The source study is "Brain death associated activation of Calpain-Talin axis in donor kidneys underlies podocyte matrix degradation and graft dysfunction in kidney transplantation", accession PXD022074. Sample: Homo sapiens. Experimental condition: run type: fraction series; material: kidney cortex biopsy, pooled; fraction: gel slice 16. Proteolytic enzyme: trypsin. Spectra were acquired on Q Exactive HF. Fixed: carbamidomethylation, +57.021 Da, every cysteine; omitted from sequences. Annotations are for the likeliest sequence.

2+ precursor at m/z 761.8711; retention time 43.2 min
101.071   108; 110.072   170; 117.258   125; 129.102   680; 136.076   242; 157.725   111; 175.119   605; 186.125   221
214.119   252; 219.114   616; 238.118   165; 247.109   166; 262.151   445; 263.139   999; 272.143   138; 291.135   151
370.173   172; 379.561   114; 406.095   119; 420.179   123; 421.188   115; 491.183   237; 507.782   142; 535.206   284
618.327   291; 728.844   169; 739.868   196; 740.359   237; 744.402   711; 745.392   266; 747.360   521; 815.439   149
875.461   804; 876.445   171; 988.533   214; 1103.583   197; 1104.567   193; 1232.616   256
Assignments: 175.119 is y1 +R; 262.151 is y2 +S; 618.327 is y5 +NLE; 747.360 is y6 +E; 875.461 is y7 +K; 988.533 is y8 +I; 1103.583 is y9 +D; 1232.616 is y10 +E; 291.135 is b2 +[Delta:H(2)C(2)]-TY; 420.179 is b3 +E; 535.206 is b4 +D; 263.139 is a2; 136.076 is Y immonium
Candidates, best first:
1. [Delta:H(2)C(2)]-TYEDIKENLESR, probability 85%
2. another sequence or form, probability 15%
Modified residues: an acetaldehyde adduct on the N-terminus
Calculated monoisotopic mass: 1521.7311 Da
Intensity explained: 47%
Cleavages seen: 8 of 11
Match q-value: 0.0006
Source protein: 3-mercaptopyruvate sulfurtransferase (MPST, P25325)
Position in protein: 165-176
Measured neutral mass: 1521.728 Da
Order taken from the database: T1-Y2, N8-E10